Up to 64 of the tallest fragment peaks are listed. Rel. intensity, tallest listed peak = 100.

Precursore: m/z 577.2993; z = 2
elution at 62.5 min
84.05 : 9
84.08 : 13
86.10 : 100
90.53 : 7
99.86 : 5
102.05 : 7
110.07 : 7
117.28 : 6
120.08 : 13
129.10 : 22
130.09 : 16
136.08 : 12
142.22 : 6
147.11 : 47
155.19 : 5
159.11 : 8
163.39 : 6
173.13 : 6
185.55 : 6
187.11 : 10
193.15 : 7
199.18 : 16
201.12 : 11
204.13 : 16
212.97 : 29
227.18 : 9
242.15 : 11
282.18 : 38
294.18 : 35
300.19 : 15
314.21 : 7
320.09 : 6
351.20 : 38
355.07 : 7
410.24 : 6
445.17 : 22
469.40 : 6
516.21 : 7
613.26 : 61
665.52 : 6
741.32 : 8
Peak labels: 84.05 imm(Q-NH3); 84.08 imm(K-NH3); 86.10 imm(L/I); 120.08 imm(F); 129.10 y1-H2O; 130.09 y1-NH3; 147.11 y1; 159.11 a2; 173.13 internal SI-CO; 187.11 b2; 199.18 internal II-CO; 201.12 internal SI; 227.18 internal II; 242.15 internal IQ; 282.18 b3-H2O; 294.18 y2; 300.19 b3; 314.21 internal SII; 320.09 internal PAC[Trioxidation]; 410.24 internal IQPA; 445.17 y3; 516.21 y4; 613.26 y5; 741.32 y6
Putative peptide: VSIIQPAC[Trioxidation]FK [0.90]
Modifications: trioxidation on C8; Chemical formula: C51H84N12O16S; Explained intensity: 74%; Backbone bonds with an ion: 8 of 9; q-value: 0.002; From protein: 11-beta-hydroxysteroid dehydrogenase type 2 (HSD11B2, O77667); Residues: 257-266; Taxon: Bos taurus; Observed mass: 1152.584 Da; Order not shown by the fragments: V1-S2

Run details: Sample origin: Bos taurus. Protease: trypsin. Spectra were acquired on Q Exactive HF.